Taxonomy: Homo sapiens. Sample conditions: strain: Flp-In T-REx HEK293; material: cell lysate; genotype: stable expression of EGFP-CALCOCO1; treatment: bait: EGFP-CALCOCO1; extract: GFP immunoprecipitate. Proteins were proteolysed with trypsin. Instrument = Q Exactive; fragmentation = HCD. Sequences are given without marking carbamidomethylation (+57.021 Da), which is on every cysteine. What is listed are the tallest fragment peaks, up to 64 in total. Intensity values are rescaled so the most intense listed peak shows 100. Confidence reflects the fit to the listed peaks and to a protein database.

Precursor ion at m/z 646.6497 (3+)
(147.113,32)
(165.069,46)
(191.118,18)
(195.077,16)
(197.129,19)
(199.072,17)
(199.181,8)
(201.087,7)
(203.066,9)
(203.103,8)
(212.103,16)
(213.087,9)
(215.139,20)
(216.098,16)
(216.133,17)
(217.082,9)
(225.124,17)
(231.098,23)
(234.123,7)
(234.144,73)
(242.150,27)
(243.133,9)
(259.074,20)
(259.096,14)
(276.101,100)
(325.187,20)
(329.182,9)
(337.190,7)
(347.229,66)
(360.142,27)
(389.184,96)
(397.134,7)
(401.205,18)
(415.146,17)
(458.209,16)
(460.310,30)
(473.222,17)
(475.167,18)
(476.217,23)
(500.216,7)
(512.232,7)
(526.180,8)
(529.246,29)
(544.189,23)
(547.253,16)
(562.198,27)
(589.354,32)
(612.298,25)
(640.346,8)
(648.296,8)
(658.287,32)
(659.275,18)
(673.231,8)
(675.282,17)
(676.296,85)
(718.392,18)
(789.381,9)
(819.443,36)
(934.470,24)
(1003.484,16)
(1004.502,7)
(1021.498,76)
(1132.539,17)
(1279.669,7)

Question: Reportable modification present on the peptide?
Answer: Yes: oxidation on M1.

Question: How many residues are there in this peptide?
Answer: Length: 17 residues.

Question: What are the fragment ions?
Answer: 147.113 [y1], 234.144 [y2], 347.229 [y3], 460.310 [y4], 589.354 [y5], 718.392 [y6], 819.443 [y7], 934.470 [y8], 1021.498 [y9], 276.101 [b2], 389.184 [b3], 476.217 [b4], 547.253 [b5], 676.296 [b6], 789.381 [b7], 216.133 [y2-H2O], 1003.484 [y9-H2O], 1132.539 [y10-NH3], 212.103 [b2-CH4SO], 259.074 [b2-NH3], 325.187 [b3-CH4SO], 458.209 [b4-H2O], 529.246 [b5-H2O], 612.298 [b6-CH4SO], 658.287 [b6-H2O], 659.275 [b6-NH3], 648.296 [a6], 199.072 [internal DT-H2O], 201.087 [internal AE], 203.066 [internal SD], 203.103 [internal TE-CO], 213.087 [internal TE-H2O], 215.139 [internal EL-CO], 216.098 [internal QS], 217.082 [internal DT], 225.124 [internal EL-H2O], 231.098 [internal TE], 242.150 [internal QL], 243.133 [internal EL], 329.182 [internal QLS], 360.142 [internal TEE], 401.205 [internal LSAE], 473.222 [internal TEEI], 475.167 [internal DTEE]

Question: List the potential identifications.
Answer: M[Oxidation]QLSAELQSDTEEILSK
Probability: 99%
Runners-up: none close